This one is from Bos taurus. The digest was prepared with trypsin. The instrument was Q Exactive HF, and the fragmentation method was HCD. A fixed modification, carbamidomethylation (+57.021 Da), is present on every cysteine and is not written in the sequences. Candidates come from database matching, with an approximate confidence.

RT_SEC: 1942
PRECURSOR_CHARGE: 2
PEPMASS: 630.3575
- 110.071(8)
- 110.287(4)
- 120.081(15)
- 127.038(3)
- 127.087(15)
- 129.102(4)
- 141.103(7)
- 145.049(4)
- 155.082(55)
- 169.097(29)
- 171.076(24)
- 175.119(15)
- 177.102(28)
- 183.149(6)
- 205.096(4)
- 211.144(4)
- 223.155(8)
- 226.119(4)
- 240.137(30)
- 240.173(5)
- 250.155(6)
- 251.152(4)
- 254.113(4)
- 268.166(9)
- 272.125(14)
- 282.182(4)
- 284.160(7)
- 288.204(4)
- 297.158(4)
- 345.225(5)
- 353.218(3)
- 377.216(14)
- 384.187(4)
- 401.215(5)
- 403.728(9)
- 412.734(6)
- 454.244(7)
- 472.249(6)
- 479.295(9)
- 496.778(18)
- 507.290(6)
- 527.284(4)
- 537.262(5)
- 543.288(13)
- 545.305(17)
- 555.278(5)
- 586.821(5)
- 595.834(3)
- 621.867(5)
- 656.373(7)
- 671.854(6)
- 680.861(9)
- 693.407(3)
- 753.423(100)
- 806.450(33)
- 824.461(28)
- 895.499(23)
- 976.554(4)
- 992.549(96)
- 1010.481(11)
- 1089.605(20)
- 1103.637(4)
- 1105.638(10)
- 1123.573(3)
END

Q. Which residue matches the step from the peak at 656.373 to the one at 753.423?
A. gap=97.050; residue=proline (P); residue mass=97.053

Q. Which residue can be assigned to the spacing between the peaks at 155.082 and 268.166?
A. With a residue mass of 113.084, leucine or isoleucine (L/I) matches the gap of 113.084.

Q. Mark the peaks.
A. 127.087 (a2), 141.103 (PA-CO internal), 155.082 (b2), 169.097 (PA internal), 175.119 (y1), 183.149 (PL-CO internal), 211.144 (PL internal), 240.173 (a3), 250.155 (b3-H2O), 268.166 (b3), 282.182 (LPA internal), 353.218 (LPAA internal), 377.216 (y7^2), 384.187 (y3-NH3), 401.215 (y3), 403.728 (y8-H2O^2), 412.734 (y8^2), 454.244 (y4-H2O), 472.249 (y4), 479.295 (a6), 496.778 (y10^2), 507.290 (b6), 543.288 (y5), 656.373 (y6), 753.423 (y7), 806.450 (y8-H2O), 824.461 (y8), 895.499 (y9), 992.549 (y10), 1105.638 (y11)

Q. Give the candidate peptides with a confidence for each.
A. GPLPAAPLAAPER
Match probability: 99%

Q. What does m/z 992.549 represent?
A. m/z 992.549 represents y10, namely the last 10 residues (PAAPLAAPER), charge 1+.

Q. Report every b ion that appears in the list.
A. b2, b3 and b6.

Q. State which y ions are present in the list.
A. y1, y3, y4, y5, y6, y7, y8, y9, y10 and y11.

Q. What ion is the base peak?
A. m/z 753.423, ion y7, the last 7 residues (PLAAPER), charge 1+.